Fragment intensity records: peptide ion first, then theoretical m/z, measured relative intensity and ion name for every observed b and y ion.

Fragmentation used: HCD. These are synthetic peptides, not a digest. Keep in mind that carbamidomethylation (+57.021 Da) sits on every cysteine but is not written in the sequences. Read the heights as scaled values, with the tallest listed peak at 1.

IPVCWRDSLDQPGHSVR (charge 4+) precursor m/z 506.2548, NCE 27
175.12:0.03 y1 | 211.14:0.04 b2 | 249.64:0.04 y4^2 | 326.68:0.14 y6^2 | 361.22:0.04 y3 | 390.71:0.04 y7^2 |
498.28:0.05 y4 | 518.26:0.03 y13^3 | 555.30:0.05 y5 | 571.60:0.17 y14^3 | 604.63:0.29 y15^3 | 621.80:0.05 b10^2 |
636.98:1.00 y16^3 | 652.35:0.18 y6 | 685.83:0.03 b11^2 | 776.88:0.03 y13^2 | 780.41:0.03 y7 | 856.90:0.11 y14^2 |
906.43:0.03 y15^2

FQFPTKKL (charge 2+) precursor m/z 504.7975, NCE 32
132.10:0.04 y1 | 260.20:0.18 y2 | 276.13:1.00 b2 | 293.70:0.08 y5^2 | 367.23:0.03 y6^2 | 388.29:0.13 y3 |
423.20:0.06 b3 | 489.34:0.07 y4 | 586.39:0.62 y5 | 733.46:0.67 y6 | 861.52:0.03 y7

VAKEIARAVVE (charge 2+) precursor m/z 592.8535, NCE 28
148.06:0.15 y1 | 171.11:0.14 b2 | 247.13:0.31 y2 | 299.21:0.09 b3 | 384.74:0.09 b7^2 | 420.26:0.11 b8^2 |
428.25:0.22 b4 | 469.79:0.66 b9^2 | 507.80:1.00 y9^2 | 519.33:0.54 b10^2 | 541.33:0.07 b5 | 543.32:0.35 y10^2 |
573.34:0.07 y5 | 612.37:0.02 b6 | 644.37:0.20 y6 | 757.46:0.24 y7 | 768.47:0.06 b7 | 839.51:0.04 b8 |
886.50:0.35 y8 | 938.58:0.15 b9 | 1014.59:0.09 y9 | 1037.65:0.04 b10 | 1085.63:0.02 y10